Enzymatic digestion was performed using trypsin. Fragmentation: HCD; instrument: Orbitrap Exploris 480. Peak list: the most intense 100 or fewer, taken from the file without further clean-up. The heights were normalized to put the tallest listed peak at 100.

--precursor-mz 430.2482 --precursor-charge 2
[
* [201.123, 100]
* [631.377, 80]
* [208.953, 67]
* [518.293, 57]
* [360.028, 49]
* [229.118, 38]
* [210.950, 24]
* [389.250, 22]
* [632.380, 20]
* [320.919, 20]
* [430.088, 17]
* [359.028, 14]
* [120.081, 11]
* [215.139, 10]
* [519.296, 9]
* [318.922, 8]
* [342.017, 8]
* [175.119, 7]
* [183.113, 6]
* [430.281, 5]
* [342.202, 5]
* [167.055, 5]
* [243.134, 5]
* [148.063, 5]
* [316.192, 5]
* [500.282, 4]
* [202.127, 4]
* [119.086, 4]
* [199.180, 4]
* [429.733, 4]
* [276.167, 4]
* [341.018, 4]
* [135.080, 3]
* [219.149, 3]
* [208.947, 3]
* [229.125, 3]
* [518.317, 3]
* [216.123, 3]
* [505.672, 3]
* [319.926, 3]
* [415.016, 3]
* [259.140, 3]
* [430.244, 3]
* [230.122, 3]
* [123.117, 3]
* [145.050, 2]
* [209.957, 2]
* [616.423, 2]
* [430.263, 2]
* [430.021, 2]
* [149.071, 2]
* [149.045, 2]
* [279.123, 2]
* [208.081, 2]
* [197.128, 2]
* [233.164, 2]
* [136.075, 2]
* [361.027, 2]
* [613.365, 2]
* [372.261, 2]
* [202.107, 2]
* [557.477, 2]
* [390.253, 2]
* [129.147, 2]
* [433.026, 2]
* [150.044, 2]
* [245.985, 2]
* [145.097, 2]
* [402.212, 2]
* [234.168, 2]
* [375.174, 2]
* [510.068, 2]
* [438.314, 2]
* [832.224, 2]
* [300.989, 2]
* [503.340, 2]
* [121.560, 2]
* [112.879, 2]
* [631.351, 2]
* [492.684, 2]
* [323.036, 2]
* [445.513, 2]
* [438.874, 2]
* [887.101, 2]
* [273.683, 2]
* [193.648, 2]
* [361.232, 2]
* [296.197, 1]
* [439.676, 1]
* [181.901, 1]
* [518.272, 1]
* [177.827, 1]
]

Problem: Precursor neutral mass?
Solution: Computed: 858.482 Da. Method: (m/z − 1.00728) × 2.

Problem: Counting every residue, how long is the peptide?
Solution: The peptide has 7 residues.

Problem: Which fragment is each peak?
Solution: 175.119 = y_1+ | 276.167 = y_2+ | 389.250 = y_3+ | 518.293 = y_4+ | 631.377 = y_5+ | 316.192 = y_5++ | 229.118 = b_2+ | 342.202 = b_3+ | 259.140 = y_2-NH3+ | 500.282 = y_4-H2O+ | 613.365 = y_5-H2O+ | 201.123 = a_2+ | 197.128 = int. LT-H2O | 215.139 = int. LT | 243.134 = int. LE | 202.127 = a_2+ isotope | 230.122 = b_2+ isotope | 390.253 = y_3+ isotope | 519.296 = y_4+ isotope | 632.380 = y_5+ isotope

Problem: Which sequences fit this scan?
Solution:
- DLLELTR, probability 0.98

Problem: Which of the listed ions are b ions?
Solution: b2 and b3.

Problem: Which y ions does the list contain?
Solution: y1, y2, y3, y4 and y5.

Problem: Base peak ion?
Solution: Ion: a_2+. m/z: 201.123. Corresponds to the first 2 residues (DL), charge 1+, minus CO.